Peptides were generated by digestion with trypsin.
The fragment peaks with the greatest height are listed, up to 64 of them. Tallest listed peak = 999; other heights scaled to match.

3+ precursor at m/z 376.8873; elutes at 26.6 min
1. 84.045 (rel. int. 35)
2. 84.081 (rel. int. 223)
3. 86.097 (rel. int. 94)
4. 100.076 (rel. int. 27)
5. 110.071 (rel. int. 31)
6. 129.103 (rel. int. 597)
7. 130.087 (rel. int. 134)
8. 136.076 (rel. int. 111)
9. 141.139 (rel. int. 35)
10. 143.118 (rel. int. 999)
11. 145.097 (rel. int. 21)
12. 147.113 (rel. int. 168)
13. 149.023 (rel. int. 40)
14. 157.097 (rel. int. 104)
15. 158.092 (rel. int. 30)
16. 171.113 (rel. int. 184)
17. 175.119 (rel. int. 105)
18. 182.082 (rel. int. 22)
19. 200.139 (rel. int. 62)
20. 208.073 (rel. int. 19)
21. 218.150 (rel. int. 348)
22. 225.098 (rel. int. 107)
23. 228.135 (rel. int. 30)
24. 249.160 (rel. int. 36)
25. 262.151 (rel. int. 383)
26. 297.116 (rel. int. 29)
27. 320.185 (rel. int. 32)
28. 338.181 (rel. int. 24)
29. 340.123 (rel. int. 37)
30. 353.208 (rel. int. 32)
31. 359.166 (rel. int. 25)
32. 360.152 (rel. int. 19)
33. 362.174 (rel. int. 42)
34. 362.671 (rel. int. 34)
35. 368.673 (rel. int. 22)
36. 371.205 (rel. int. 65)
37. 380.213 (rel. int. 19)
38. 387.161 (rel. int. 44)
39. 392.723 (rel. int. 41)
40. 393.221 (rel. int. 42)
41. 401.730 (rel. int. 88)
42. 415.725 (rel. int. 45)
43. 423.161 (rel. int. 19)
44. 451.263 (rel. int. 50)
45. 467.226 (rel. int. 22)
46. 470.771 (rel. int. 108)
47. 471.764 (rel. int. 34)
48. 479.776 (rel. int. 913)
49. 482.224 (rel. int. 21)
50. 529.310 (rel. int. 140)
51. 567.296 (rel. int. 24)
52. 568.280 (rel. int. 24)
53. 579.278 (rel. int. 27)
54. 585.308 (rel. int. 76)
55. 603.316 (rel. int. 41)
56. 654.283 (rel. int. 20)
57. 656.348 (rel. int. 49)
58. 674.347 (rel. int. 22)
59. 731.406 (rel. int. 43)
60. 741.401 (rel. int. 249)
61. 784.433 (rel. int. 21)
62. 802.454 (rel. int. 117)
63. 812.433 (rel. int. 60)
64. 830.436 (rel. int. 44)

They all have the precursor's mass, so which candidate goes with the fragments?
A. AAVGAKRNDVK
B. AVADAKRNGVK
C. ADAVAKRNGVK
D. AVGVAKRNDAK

D
How many b and y ions does each candidate match? 2 for A, 4 for B, 2 for C and 10 for D.

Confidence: secure
Identified fragments:
a2 143.118
y9²⁺ 479.776
y1-H2O 129.103
y2 218.150
imm K-NH3 84.081
b2 171.113
y1 147.113
y10²⁺ 529.310
y1-NH3 130.087
y7 802.454
y9-H2O²⁺ 470.771
internal VG 157.097
y7²⁺ 401.730
y5-H2O 585.308
a3 200.139
y8²⁺ 451.263
y7-NH3²⁺ 393.221
y7-H2O²⁺ 392.723
y5 603.316
y9³⁺ 320.185
y10³⁺ 353.208
b3 228.135